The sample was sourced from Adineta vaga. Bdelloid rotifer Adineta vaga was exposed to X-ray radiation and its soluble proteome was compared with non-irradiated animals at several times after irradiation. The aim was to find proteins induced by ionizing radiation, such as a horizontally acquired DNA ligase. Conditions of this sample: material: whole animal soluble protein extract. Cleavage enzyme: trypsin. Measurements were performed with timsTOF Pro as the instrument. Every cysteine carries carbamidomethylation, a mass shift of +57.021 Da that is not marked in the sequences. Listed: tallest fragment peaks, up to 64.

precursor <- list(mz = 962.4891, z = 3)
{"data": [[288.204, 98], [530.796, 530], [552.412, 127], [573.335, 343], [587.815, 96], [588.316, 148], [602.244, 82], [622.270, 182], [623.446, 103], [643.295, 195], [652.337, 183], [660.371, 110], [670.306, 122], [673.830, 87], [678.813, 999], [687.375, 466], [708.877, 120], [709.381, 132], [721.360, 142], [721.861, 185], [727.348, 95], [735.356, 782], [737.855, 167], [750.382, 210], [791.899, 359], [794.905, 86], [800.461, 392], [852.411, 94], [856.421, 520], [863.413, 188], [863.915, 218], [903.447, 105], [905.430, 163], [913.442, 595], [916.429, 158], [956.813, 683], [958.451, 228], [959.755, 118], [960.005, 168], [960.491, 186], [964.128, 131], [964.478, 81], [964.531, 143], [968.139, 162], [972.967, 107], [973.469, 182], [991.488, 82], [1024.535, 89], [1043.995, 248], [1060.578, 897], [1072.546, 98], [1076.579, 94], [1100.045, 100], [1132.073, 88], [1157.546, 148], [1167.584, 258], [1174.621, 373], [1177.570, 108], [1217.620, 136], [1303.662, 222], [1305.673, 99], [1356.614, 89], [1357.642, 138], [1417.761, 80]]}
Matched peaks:
288.204 → y2 +IR
573.335 → y5 +GEV
687.375 → y6 +N
800.461 → y7 +L
1060.578 → y9 +PY
530.796 → y9 2+
1174.621 → y10 +N
587.815 → y10 2+
1303.662 → y11 +E
652.337 → y11 2+
708.877 → y12 2+ +L
602.244 → b6
643.295 → b12 2+
1356.614 → b13 +A
678.813 → b13 2+
735.356 → b14 2+ +I
791.899 → b15 2+ +L
856.421 → b16 2+ +E
913.442 → b17 2+ +N
1100.045 → b20 2+ +PYL
670.306 → b13-NH3 2+
956.813 → precursor-NH3 3+
709.381 → y12 2+ 13C
Peptide candidates:
#1 LGNSDDYAHLAQAILENPYLNGEVIR | 0.90
PTMs: none | Chemical formula: C127H197N35O42 | Theoretical neutral mass: 2884.4355 Da | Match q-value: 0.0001 | Measured neutral mass: 2884.445 Da | Residues whose order the peaks leave open: L1-D6, Y7-Q12, P18-Y19, G22-V24, I25-R26